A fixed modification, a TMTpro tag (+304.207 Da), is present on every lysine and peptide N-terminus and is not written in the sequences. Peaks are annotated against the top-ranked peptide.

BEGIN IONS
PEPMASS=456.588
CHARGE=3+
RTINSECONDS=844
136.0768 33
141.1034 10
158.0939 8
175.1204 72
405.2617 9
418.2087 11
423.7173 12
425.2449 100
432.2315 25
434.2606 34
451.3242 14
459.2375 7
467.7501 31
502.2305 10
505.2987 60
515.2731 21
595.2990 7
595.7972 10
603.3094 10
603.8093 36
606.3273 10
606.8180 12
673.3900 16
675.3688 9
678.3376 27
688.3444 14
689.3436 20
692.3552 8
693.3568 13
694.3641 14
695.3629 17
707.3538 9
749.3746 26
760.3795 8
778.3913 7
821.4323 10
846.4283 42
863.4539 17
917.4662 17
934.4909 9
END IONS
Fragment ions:
m/z 175.1204: y(1)+
m/z 695.3629: y(5)+
m/z 863.4539: y(7)+
m/z 432.2315: y(7)++
m/z 934.4909: y(8)+
m/z 467.7501: y(8)++
m/z 434.2606: b(1)+
m/z 505.2987: b(2)+
m/z 673.3900: b(4)+
m/z 158.0939: y(1)-NH3+
m/z 515.2731: y(4)-NH3+
m/z 678.3376: y(5)-NH3+
m/z 749.3746: y(6)-NH3+
m/z 846.4283: y(7)-NH3+
m/z 423.7173: y(7)-NH3++
m/z 917.4662: y(8)-NH3+
m/z 459.2375: y(8)-NH3++
m/z 689.3436: int(PAYSNR)
m/z 136.0768: immonium Y
Proposed sequence: EAPAYSNRR, very strong, 99%
Mods: only the fixed ones
Elemental formula: C52[13C]7H95N17[15N]2O18
Theoretical neutral mass: 1366.7278 Da
Explained intensity: 60%
Cleavages seen: 4 of 8
Source protein: SH3 and multiple ankyrin repeat domains protein 2 (Shank2, Q80Z38)
Organism: Mus musculus

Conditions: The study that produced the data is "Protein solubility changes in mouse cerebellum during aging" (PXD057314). Organism: Mus musculus. Conditions of this sample: run type: fraction series; material: cerebellum; fraction: 42. Peptides were generated by digestion with trypsin. These are HCD spectra acquired on Orbitrap Exploris 480.